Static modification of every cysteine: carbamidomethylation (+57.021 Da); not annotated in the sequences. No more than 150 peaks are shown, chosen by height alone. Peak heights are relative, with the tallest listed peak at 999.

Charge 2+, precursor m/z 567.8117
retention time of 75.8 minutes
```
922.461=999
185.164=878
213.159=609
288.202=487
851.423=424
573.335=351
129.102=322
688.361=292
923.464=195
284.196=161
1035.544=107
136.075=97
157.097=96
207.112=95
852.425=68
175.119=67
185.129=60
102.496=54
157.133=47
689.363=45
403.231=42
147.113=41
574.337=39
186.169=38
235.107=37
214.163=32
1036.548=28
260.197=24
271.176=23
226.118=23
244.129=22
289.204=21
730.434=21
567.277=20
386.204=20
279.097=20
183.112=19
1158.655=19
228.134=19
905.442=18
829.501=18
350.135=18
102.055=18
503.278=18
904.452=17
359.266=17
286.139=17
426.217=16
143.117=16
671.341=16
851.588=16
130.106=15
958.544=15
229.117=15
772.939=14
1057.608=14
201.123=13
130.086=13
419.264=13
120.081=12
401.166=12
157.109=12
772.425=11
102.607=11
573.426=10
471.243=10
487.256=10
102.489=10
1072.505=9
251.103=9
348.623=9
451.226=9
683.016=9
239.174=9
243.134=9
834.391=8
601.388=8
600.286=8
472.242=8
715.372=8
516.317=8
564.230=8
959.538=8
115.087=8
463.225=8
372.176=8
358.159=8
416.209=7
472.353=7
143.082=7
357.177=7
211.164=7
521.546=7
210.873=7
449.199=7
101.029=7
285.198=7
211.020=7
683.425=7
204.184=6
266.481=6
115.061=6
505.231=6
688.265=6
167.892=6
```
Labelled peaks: [(175.12, "y1"), (288.20, "y2"), (403.23, "y3"), (516.32, "y4"), (573.34, "y5"), (688.36, "y6"), (851.42, "y7"), (426.22, "y7^2"), (922.46, "y8"), (1035.54, "y9"), (213.16, "b2"), (284.20, "b3"), (157.11, "y1-H2O"), (271.18, "y2-NH3"), (386.20, "y3-NH3"), (671.34, "y6-NH3"), (834.39, "y7-NH3"), (904.45, "y8-H2O"), (905.44, "y8-NH3"), (185.16, "a2"), (157.13, "int(LA-CO)"), (185.13, "int(LA)"), (201.12, "int(LD-CO)"), (207.11, "int(AY-CO)"), (229.12, "int(LD)"), (235.11, "int(AY)"), (251.10, "int(YD-CO)"), (279.10, "int(YD)"), (286.14, "int(DGL)"), (350.14, "int(AYD)"), (401.17, "int(DGLD)"), (449.20, "int(YDGL)"), (136.08, "imm(Y)"), (186.17, "a2 iso1"), (214.16, "b2 iso1"), (285.20, "b3 iso1"), (289.20, "y2 iso1"), (574.34, "y5 iso1"), (689.36, "y6 iso1"), (852.43, "y7 iso1"), (923.46, "y8 iso1"), (1036.55, "y9 iso1")]
Leading candidate: VLAYDGLDLR (confidence 99%)
Chemical formula: C51H83N13O16; Monoisotopic mass: 1133.6081 Da; Precursor error: +0.7 ppm; Intensity explained: 82%; Bonds covered: 9 of 9; Observed mass: 1133.609 Da; Stretches of unproven order: none
Likely co-fragmented peptide: GVAADKTVEVEELVIK, 3+, precursor 567.32. Ions: y1 147.11, b2 157.10, b3 228.13, y2 260.20, y3 359.27, y5 601.39, y6 730.43, y7 829.50, y8 958.54, y9 1057.61, y10 1158.66

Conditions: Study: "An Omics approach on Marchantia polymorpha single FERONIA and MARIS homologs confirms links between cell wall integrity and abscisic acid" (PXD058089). The sample was taken from Marchantia polymorpha. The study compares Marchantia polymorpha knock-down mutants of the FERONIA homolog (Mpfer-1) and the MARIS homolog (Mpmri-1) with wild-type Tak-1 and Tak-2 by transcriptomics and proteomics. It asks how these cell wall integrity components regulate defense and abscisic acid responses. Conditions of this sample: run type: fraction series; material: thallus with rhizoids; pooled conditions: Tak-1, Tak-2, Mpfer-1, Mpmri-1; extract: strong cation exchange fractionation; fraction: SCX fraction 7. Peptides were produced with trypsin as the protease. The spectra come from Q Exactive Plus, and fragmentation was by HCD.